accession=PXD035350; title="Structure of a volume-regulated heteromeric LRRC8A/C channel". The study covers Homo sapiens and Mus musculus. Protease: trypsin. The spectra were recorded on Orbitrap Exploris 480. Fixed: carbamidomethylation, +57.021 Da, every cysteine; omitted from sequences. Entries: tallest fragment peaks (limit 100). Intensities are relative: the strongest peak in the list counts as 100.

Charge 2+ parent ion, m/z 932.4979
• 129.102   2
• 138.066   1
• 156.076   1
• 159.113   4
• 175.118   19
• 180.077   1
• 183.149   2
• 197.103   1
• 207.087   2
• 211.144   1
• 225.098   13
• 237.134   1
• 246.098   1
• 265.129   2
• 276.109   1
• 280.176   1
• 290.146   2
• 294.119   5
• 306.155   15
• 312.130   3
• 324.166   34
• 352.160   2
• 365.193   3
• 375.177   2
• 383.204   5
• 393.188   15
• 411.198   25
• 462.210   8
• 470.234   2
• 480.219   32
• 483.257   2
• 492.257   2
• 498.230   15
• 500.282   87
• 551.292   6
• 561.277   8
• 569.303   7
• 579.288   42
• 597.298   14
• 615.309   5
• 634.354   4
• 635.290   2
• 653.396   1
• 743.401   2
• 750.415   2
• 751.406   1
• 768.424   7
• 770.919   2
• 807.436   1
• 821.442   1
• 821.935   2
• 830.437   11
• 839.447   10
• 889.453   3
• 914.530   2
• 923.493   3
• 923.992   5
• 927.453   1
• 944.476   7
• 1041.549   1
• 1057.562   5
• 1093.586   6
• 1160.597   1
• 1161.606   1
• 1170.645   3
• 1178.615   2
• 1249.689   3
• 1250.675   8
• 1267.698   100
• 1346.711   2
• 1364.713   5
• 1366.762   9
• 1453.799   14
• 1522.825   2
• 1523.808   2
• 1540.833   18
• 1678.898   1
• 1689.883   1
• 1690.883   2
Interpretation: SVHSSVPLLNSKDPIDR
Probability correct: 99%
Elemental formula: C80H134N24O27
Intensity explained: 89%
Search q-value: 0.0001
Observed mass: 1862.981 Da
Annotation: 159.113 (a2), 175.118 (y1), 183.149 (int(PL-CO)), 197.103 (int(HS-CO)), 207.087 (int(HS-H2O)), 211.144 (int(PL)), 225.098 (int(HS)), 237.134 (int(VH)), 290.146 (y2), 294.119 (int(HSS-H2O)), 306.155 (b3-H2O), 312.130 (int(HSS)), 324.166 (b3), 383.204 (a4), 393.188 (b4-H2O), 411.198 (b4), 470.234 (a5), 480.219 (b5-H2O), 483.257 (y4-NH3), 498.230 (b5), 500.282 (y4), 569.303 (a6), 579.288 (b6-H2O), 597.298 (b6), 615.309 (y5), 634.354 (y11²⁺), 653.396 (int(PLLNSK)), 743.401 (y6), 770.919 (y14²⁺), 807.436 (b8), 830.437 (y7), 839.447 (y15²⁺), 923.493 (precursor-H2O²⁺), 923.992 (precursor-NH3²⁺), 927.453 (y8-NH3), 944.476 (y8), 1057.562 (y9), 1170.645 (y10), 1249.689 (b12), 1250.675 (y11-NH3), 1267.698 (y11), 1346.711 (b13-H2O), 1364.713 (b13), 1366.762 (y12), 1453.799 (y13), 1522.825 (y14-H2O), 1523.808 (y14-NH3), 1540.833 (y14), 1689.883 (b16), 1690.883 (b16 iso1)